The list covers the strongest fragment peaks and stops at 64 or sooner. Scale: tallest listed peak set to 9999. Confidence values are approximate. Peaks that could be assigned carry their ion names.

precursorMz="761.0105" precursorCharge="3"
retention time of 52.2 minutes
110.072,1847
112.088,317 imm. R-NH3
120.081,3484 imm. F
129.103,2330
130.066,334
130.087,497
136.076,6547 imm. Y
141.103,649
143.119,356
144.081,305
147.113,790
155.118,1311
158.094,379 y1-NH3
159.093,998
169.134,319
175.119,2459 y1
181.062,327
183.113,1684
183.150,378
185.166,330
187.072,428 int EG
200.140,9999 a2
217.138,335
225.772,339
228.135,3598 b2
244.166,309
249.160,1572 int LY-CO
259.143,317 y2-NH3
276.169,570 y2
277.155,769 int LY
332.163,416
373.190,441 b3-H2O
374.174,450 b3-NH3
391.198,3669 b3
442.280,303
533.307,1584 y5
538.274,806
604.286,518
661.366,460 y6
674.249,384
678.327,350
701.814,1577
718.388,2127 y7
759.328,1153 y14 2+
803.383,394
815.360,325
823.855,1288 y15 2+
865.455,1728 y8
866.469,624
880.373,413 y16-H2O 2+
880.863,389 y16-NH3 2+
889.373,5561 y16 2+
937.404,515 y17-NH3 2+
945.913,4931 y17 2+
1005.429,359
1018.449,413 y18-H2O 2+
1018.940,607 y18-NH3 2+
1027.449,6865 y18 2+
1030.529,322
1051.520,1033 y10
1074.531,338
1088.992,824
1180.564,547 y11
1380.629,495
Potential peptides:
- NLYIMEDAEEGEFGQGTVTR with a sodium ion in place of a proton (+21.982 Da) (unlocalised)	0.90

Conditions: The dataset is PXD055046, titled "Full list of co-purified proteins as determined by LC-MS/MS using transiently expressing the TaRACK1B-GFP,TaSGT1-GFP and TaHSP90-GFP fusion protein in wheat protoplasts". Sample species: Triticum aestivum. Recorded for this sample: material: protoplasts; genotype: transient expression of TaSGT1-GFP; treatment: bait TaSGT1-GFP; time: 16 h after transfection; extract: immunoprecipitation eluate. enzyme=trypsin. MS/MS fragmentation: HCD.